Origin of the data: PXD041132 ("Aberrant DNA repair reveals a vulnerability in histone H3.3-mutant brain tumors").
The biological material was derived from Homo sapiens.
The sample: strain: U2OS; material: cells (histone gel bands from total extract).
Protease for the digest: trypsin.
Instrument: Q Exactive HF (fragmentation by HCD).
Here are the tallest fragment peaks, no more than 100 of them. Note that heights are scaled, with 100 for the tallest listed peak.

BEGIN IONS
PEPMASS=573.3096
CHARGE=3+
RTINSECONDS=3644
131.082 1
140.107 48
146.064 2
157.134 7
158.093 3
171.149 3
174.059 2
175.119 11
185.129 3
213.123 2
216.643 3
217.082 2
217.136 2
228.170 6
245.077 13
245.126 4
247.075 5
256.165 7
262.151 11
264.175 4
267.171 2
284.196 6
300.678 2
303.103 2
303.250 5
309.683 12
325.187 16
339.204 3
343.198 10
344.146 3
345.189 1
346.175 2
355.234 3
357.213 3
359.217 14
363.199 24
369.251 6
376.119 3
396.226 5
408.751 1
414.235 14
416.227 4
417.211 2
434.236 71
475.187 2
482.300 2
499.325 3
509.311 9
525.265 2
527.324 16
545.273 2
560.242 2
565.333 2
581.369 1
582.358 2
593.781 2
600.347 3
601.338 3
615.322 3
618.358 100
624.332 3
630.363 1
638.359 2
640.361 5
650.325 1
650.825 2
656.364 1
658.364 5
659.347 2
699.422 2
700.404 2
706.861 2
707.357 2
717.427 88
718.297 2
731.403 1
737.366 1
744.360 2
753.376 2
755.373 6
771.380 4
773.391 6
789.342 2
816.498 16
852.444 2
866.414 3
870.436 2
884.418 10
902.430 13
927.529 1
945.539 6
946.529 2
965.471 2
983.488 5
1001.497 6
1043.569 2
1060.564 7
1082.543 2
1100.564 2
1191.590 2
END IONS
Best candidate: GTK(prop)ALMDEVVK(prop)ATSR (prob. 85%) or another sequence or form (prob. 15%)
Calculated monoisotopic mass: 1716.9080 Da; Backbone bonds with an ion: 12 of 14; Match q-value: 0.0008; Protein match: Phosphoglycerate kinase 1 (PGK1, P00558); Location: 351-365
Labelled peaks:
- y1, 175.119
- y2, 262.151
- y3, 363.199
- y4, 434.236
- y5, 618.358
- y5^2, 309.683
- y6, 717.427
- y6^2, 359.217
- y7, 816.498
- y7^2, 408.751
- y8, 945.539
- y9, 1060.564
- b3, 343.198
- b4, 414.235
- b5, 527.324
- b6, 658.364
- b7, 773.391
- b8, 902.430
- b9, 1001.497
- b10, 1100.564
- y1-NH3, 158.093
- y2-NH3, 245.126
- y3-H2O, 345.189
- y3-NH3, 346.175
- y4-H2O, 416.227
- y4-NH3, 417.211
- y5-H2O, 600.347
- y5-H2O^2, 300.678
- y6-H2O, 699.422
- y6-NH3, 700.404
- y8-H2O, 927.529
- b3-H2O, 325.187
- b4-H2O, 396.226
- b5-H2O, 509.311
- b7-H2O, 755.373
- b8-H2O, 884.418
- b9-H2O, 983.488
- a2, 131.082
- a5, 499.325
- a6, 630.363
- int(AL-CO), 157.134
- int(AL), 185.129
- int(DE-CO), 217.082
- int(K(prop)A-CO), 228.170
- int(DE), 245.077
- int(MD), 247.075
- int(K(prop)A), 256.165
- int(VK(prop)), 284.196
- int(TK(prop)A-H2O), 339.204
- int(DEV), 344.146
- int(VK(prop)A), 355.234
- int(TK(prop)A), 357.213
- int(K(prop)AL), 369.251
- int(MDE), 376.119
- int(MDEV), 475.187